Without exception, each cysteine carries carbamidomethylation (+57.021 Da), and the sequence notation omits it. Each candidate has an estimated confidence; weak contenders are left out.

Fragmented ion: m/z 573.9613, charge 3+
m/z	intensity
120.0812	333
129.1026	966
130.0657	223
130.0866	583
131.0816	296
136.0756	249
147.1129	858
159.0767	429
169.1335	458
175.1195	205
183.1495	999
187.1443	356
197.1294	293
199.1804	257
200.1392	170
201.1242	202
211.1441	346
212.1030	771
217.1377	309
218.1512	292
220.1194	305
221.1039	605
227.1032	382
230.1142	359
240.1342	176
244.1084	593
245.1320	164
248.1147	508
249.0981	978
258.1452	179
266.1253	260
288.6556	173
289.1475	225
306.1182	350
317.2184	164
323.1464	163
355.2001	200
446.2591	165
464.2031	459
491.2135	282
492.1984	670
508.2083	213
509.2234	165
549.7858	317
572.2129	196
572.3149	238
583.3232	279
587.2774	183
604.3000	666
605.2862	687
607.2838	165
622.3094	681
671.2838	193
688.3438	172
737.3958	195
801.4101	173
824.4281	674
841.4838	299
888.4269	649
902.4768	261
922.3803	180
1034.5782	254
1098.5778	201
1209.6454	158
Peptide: QHGWLPISAM[Oxidation]HEVAK - 0.99
Modifications: oxidation on M10
Calculated mass: 1718.8563 Da
Precursor mass error: +3.4 ppm
Explained intensity: 47%
Species: Caenorhabditis elegans
Measured neutral mass: 1718.862 Da
Residues whose order the peaks leave open: Q1-H2, P6-I7, S8-M10
Fragment assignments: 249.0981 is b2-NH3, 129.1026 is y1-H2O, 147.1129 is y1, 605.2862 is b5-NH3, 622.3094 is b5, 824.4281 is y8-CH4SO, 492.1984 is b4-NH3, 604.3000 is b5-H2O, 888.4269 is y8, 130.0866 is y1-NH3, 248.1147 is b2-H2O, 306.1182 is b3-NH3, 549.7858 is y10++, 218.1512 is y2, 491.2135 is b4-H2O, 583.3232 is y5, 266.1253 is b2, 201.1242 is y2-NH3, 737.3958 is y7-CH4SO, 200.1392 is y2-H2O, 446.2591 is y4, 509.2234 is b4, 317.2184 is y3, 323.1464 is b3

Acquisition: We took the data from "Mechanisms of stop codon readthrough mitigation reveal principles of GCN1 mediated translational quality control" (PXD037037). Organisms in this study: Caenorhabditis elegans and Homo sapiens. The digestion used trypsin. Instrument and fragmentation method: Q Exactive HF, HCD.